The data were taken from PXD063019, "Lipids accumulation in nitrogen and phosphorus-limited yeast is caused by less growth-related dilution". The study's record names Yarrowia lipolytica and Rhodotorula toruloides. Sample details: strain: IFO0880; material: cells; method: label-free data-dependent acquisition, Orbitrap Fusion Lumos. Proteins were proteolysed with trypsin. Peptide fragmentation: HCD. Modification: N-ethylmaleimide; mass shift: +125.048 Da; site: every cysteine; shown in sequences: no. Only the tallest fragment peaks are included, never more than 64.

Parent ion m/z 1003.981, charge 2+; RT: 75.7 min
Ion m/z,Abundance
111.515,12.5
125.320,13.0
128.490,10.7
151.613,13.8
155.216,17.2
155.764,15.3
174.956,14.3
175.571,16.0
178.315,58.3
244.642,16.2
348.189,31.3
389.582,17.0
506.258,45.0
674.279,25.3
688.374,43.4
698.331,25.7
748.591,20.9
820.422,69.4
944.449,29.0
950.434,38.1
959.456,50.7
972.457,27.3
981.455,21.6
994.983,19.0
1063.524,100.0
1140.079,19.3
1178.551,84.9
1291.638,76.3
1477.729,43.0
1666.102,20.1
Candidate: LGGTGGSWLDGWGGSIGTSGGK (fairly high, 90%)
Mods: none
Matched intensity: 57%
Backbone bonds with an ion: 7 of 21
Assigned peaks:
y4+	348.189
y6+	506.258
y8-H2O+	688.374
b8-H2O+	698.331
y10+	820.422
b10+	944.449
precursor-H2O++	994.983
y12+	1063.524
y13+	1178.551
y14+	1291.638
y15+	1477.729